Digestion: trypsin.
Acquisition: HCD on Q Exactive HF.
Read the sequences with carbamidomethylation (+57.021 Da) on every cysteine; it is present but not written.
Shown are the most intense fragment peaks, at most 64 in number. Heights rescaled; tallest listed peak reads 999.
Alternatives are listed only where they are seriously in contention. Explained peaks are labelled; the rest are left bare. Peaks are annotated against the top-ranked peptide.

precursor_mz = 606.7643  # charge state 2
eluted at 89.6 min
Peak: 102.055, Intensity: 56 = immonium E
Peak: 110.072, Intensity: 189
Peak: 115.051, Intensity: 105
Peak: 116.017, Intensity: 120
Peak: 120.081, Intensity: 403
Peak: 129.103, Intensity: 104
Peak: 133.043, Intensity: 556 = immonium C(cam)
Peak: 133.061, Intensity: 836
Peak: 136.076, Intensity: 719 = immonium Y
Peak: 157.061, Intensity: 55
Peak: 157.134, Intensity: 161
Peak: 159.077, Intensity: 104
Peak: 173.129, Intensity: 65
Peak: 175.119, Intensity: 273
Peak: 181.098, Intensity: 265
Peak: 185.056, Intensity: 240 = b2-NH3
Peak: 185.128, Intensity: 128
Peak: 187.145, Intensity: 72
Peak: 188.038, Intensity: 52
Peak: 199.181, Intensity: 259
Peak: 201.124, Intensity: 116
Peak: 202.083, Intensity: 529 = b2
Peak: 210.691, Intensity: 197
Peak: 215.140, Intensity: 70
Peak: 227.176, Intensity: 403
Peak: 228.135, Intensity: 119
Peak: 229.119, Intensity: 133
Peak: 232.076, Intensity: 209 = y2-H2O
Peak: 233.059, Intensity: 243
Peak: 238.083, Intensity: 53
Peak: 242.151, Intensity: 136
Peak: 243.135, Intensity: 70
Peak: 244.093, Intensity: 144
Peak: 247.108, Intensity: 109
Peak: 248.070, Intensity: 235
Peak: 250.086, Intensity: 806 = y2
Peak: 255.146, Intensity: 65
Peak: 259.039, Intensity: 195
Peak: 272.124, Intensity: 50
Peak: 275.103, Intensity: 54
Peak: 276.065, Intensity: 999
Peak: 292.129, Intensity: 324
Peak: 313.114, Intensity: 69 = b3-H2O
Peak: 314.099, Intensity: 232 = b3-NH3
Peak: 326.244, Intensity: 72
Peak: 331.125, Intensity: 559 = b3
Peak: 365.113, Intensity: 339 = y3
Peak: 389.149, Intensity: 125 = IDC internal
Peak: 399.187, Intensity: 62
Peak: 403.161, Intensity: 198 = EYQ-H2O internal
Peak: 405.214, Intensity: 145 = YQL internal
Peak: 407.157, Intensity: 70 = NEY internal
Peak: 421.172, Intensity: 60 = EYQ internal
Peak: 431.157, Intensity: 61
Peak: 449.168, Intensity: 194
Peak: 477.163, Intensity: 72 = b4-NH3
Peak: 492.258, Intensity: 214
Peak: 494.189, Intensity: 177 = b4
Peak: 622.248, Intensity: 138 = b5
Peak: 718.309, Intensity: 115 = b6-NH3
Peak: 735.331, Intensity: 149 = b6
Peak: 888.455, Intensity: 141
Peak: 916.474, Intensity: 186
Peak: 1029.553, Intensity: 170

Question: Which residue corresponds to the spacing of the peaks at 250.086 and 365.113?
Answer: The distance between the peaks is 115.027, which fits the residue mass of aspartate (D), 115.027.

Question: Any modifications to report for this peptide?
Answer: No reportable modification.

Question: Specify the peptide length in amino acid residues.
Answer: Number of residues: 10.

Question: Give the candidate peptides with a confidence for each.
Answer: SNEYQLIDCA (0.99)